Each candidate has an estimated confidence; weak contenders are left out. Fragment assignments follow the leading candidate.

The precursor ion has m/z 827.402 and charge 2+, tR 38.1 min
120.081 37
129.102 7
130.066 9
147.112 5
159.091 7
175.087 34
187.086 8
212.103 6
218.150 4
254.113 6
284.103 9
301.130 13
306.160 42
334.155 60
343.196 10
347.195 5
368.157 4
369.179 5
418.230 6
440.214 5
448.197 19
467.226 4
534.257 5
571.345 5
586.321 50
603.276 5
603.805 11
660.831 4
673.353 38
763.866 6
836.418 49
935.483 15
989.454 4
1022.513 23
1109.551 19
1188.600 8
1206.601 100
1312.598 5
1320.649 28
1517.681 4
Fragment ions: 147.112 y1 +K; 218.150 y2 +A; 347.195 y3 +E; 418.230 y4 +A; 586.321 y6 +PA; 673.353 y7 +S; 836.418 y8 +Y; 935.483 y9 +V; 1022.513 y10 +S; 1109.551 y11 +S; 1206.601 y12 +P; 603.805 y12²⁺; 1320.649 y13 +N; 660.831 y13²⁺; 334.155 b2 +FW; 448.197 b3 +N; 129.102 y1-H2O; 1188.600 y12-H2O; 306.160 a2; 212.103 NP internal; 301.130 WN internal; 369.179 PAAE internal; 440.214 PAAEA internal; 534.257 PSSVY internal; 120.081 F immonium; 159.091 W immonium
Call: FWNPSSVYSPAAEAK
P(correct): 99%
Alternative assignments: n/a
Formula: C77H108N18O23
Theoretical neutral mass: 1652.7835 Da
Intensity explained: 83%
Bond coverage: 12 of 14
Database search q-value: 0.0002
Species: Anaerostipes caccae
Observed mass: 1652.789 Da
Order not fixed by the main ion series: F1-W2, P10-A11

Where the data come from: The study's record names Anaerostipes caccae and Pseudoramibacter alactolyticus. Protease for the digest: trypsin. The instrument was Q Exactive, and the fragmentation method was HCD.